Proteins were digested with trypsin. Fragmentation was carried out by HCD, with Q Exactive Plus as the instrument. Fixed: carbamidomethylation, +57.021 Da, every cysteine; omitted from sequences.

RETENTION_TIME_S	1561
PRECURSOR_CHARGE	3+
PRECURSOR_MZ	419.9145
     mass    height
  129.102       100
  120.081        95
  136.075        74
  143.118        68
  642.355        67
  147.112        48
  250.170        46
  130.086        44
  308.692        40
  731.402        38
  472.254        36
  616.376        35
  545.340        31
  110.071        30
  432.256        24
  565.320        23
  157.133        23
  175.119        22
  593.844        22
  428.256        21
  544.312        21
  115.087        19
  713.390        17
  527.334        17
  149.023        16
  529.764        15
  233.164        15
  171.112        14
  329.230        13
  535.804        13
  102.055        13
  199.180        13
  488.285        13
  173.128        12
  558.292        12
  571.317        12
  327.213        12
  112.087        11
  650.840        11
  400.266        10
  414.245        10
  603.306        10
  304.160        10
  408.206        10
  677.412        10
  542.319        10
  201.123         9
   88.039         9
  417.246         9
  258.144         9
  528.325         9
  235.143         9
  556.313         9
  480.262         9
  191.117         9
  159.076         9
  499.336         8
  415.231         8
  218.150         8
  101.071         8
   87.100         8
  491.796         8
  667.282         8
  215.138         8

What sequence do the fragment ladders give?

The precursor's neutral mass is 1256.722 Da, given m/z 419.9145 and charge 3+.

y-ion ladder, read starting at the C-terminus, from H2O plus a proton (19.018):
y1 147.112: +128.094 = K
y3 432.256: +285.144 = tentatively E + R, or V + W, order unknown
y4 545.340: +113.084 = L/I
y5 616.376: +71.036 = A
y6 731.402: +115.026 = D
From the end of the y ladder to the whole peptide (MH+): 526.33 = residues not identified by this step

b series, read from the N-terminus, beginning at a proton (1.007):
b2 171.112: +170.105 = tentatively A + V, or G + L/I, order unknown
b3 327.213: +156.101 = R
b4 428.256: +101.043 = T
b5 527.334: +99.078 = V
b6 642.355: +115.021 = D
b7 713.390: +71.035 = A

Combined: [170.105]RTVDAL[285.144]K. These steps give only the mass of each gap. Each L may be isoleucine.

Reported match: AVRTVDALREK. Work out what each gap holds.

170.105: AV, 170.106 by calculation
285.144: RE, 285.144 by calculation
The whole peptide comes to 1256.720 Da, against 1256.722 measured.

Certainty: confident, 99%
Interpreted peaks: immonium D 88.039, immonium E 102.055, immonium R-17 112.087, y1-18 129.102, y1-17 130.086, a2 143.118, y1 147.112, b2 171.112, internal TV-28 173.128, internal TV 201.123, y2-18 258.144, y5(2+) 308.692, b3 327.213, a4 400.266, y3-18 414.245, y3-17 415.231, b4 428.256, y3 432.256, b9(2+) 491.796, a5 499.336, b5 527.334, y9-17(2+) 535.804, y9(2+) 544.312, y4 545.340, b10(2+) 556.313, y10(2+) 593.844, y5 616.376, b6 642.355, b7 713.390, y6 731.402